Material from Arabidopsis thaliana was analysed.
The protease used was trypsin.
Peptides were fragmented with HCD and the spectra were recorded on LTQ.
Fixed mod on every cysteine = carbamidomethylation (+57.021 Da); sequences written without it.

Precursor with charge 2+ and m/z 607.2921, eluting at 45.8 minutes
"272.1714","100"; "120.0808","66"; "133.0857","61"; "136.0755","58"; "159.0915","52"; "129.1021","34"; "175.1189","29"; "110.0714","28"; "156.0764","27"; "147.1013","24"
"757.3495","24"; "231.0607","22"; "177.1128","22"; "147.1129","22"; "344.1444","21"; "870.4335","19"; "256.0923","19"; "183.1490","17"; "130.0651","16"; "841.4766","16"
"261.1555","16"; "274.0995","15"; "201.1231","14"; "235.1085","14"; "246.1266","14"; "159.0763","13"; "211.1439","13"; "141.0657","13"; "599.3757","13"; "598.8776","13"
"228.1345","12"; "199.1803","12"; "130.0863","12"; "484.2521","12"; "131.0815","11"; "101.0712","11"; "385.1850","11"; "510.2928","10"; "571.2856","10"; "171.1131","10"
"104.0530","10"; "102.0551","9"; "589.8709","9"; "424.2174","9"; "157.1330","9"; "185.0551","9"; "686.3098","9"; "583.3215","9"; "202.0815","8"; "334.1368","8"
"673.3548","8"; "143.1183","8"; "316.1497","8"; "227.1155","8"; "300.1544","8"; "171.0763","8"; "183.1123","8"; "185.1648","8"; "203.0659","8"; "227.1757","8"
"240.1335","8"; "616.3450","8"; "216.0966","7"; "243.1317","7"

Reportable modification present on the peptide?
No.

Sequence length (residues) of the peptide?
Number of residues: 10.

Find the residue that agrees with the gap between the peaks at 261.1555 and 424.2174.
That is a gap of 163.0619, so it matches tyrosine (Y) (residue mass 163.0633).

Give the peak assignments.
147.11 is y1; 261.16 is y2; 424.22 is y3; 571.29 is y4; 686.31 is y5; 757.35 is y6; 870.43 is y7; 231.06 is b2; 344.14 is b3; 129.10 is y1-18; 130.09 is y1-17; 203.07 is a2; 316.15 is a3; 300.15 is int. LAD; 334.14 is int. ADF; 120.08 is Imm-F; 136.08 is Imm-Y

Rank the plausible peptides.
DDILADFYNK
Posterior probability: 99%

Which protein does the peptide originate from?
Puromycin-sensitive aminopeptidase (MPA1, Q8H0S9), residues 742 to 751; the same sequence is also encoded elsewhere (other genes: 5).